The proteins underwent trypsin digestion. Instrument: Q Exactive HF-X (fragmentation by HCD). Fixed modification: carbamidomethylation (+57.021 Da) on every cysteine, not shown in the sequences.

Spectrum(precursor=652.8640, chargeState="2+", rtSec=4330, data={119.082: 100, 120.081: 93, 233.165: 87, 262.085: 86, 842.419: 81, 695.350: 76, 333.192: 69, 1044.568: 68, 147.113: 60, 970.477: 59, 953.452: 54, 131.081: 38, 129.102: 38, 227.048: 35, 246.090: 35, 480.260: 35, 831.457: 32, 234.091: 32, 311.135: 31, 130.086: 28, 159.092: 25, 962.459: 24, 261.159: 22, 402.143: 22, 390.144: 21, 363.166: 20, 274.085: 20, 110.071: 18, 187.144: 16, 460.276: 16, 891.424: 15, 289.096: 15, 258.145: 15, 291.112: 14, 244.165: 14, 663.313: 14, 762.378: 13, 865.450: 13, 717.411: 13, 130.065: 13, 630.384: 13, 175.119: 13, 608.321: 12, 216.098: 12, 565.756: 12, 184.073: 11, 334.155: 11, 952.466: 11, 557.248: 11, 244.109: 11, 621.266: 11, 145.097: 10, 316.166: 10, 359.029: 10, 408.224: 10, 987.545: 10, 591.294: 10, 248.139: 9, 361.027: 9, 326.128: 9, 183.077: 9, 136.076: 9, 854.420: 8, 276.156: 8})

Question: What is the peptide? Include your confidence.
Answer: LFGGVNSGIAIEK 99%

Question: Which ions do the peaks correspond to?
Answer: 120.081 imm F | 233.165 a2 | 1044.568 y11 | 147.113 y1 | 129.102 y1-H2O | 831.457 y8 | 130.086 y1-NH3 | 261.159 b2 | 460.276 y4 | 258.145 y2-H2O | 717.411 y7 | 630.384 y6 | 987.545 y10 | 276.156 y2